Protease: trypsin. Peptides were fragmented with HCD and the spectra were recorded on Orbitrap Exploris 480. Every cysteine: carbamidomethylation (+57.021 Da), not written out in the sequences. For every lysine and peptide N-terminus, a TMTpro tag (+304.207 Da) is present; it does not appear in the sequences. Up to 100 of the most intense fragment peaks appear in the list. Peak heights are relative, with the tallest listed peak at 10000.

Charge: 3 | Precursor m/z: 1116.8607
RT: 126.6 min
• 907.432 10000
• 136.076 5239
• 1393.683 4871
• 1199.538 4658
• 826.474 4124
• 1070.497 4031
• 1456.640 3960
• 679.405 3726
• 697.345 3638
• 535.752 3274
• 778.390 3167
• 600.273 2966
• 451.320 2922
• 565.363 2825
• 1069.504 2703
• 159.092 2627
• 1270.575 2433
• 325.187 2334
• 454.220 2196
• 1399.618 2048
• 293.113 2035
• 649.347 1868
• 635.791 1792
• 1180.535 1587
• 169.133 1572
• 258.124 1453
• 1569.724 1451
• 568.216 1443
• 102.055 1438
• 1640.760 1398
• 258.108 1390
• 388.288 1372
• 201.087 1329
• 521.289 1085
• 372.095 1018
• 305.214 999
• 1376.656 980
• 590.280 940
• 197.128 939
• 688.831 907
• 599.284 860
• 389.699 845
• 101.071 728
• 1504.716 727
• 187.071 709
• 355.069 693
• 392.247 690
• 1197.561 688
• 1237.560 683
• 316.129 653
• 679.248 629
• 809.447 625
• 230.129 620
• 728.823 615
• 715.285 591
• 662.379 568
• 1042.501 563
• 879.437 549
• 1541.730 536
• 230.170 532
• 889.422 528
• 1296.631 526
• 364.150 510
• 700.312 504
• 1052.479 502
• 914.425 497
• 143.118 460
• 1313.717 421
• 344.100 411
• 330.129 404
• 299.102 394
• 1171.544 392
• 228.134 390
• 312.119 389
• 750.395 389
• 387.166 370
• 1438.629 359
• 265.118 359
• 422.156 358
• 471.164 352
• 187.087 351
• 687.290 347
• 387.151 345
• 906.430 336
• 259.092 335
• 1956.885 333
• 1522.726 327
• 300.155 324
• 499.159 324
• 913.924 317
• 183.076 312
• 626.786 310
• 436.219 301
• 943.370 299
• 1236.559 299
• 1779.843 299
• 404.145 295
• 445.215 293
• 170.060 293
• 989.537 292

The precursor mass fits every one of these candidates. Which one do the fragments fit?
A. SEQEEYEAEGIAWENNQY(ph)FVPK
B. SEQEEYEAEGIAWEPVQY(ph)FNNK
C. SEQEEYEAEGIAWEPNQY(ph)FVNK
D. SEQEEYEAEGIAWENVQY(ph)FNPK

Answer: B, SEQEEYEAEGIAWEPVQY(ph)FNNK.

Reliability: high
Fragment matches: immonium Q (101.071), immonium E (102.055), immonium Y (136.076), immonium W (159.092), int(PV-CO) (169.133), int(EA-H2O) (183.076), int(EG) (187.071), int(PV) (197.128), int(EA) (201.087), int(VQ) (228.134), int(AW-CO) (230.129), int(EQ) (258.108), int(AW) (258.124), int(EE) (259.092), int(EY-CO) (265.118), int(EY) (293.113), int(EGI) (300.155), tag ion (305.214), int(EAE-H2O) (312.119), int(WE) (316.129), int(PVQ) (325.187), int(EAE) (330.129), int(QY(ph)-CO) (344.100), int(YEA) (364.150), int(QY(ph)) (372.095), int(EQE) (387.151), int(AWE) (387.166), b1 (392.247), int(EEY-H2O) (404.145), int(EEY) (422.156), y1 (451.320), int(VQY(ph)) (471.164), b2 (521.289), y2 (565.363), int(PVQY(ph)) (568.216), y6(2+) (599.284), b3 (649.347), y3-NH3 (662.379), y3 (679.405), y8-NH3(2+) (688.831), y8(2+) (697.345), int(PVQY(ph)F) (715.285), a4 (750.395), b4 (778.390), y4-NH3 (809.447), y4 (826.474), a5 (879.437), b5-H2O (889.422), b5 (907.432), a6 (1042.501), b6-H2O (1052.479), y5 (1069.504), b6 (1070.497), a7 (1171.544), y6-NH3 (1180.535), y6 (1197.561), b7 (1199.538), b8 (1270.575), y7 (1296.631), y8-NH3 (1376.656), y8 (1393.683), b9 (1399.618), b10-H2O (1438.629), b10 (1456.640), y9-H2O (1504.716), y9 (1522.726), a11 (1541.730), b11 (1569.724), b12 (1640.760), y11 (1779.843)